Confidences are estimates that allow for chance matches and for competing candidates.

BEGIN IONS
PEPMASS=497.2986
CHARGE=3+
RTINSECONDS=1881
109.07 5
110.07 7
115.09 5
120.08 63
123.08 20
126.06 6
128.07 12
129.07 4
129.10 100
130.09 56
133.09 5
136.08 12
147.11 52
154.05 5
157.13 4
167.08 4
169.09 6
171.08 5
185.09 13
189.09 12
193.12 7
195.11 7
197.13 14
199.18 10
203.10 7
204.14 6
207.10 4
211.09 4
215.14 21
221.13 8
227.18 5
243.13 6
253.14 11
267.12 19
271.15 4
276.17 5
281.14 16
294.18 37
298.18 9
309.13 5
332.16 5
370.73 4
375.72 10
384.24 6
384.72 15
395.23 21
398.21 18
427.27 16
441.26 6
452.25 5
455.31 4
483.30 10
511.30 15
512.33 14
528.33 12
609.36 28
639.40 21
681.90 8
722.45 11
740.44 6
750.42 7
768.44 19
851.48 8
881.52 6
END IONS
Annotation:
immonium F: 120.08
b1: 128.07
y1-H2O: 129.10
y1-NH3: 130.09
y1: 147.11
b2-H2O: 167.08
b2: 185.09
internal IT-H2O: 197.13
internal II-CO: 199.18
internal TT: 203.10
internal IT: 215.14
internal II: 227.18
internal EI: 243.13
internal GGR: 271.15
y2-H2O: 276.17
y2: 294.18
b7-H2O²⁺: 375.72
internal GGRL: 384.24
b7²⁺: 384.72
y3: 395.23
b4: 398.21
b8²⁺: 441.26
internal GRLK: 455.31
a5: 483.30
b5: 511.30
y5: 609.36
b6: 639.40
y12²⁺: 681.90
y6: 722.45
a7: 740.44
b7-H2O: 750.42
b7: 768.44
y7: 851.48
b8: 881.52
First choice: (+27.99)-VGGRLKEIITTFK (0.90)
Modified residues: formylation on the N-terminus
Formula: C68H116N18O19
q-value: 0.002
Protein match: ATP synthase subunit alpha (atpA, A0A0K2G725)
Measured neutral mass: 1488.874 Da
Residues the ladder does not order: G3-R4, I9-T10

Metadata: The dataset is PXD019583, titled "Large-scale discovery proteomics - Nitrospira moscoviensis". Sample: Nitrospira moscoviensis. Conditions of this sample: strain: M-1; genome: NZ_CP011801.1; material: cells; medium: NOB mineral salts medium with nitrite; setting: membrane bioreactor, steady state; extract: membrane protein fraction (DDM solubilised). Protein digestion was performed with trypsin. Spectrometer: Q Exactive.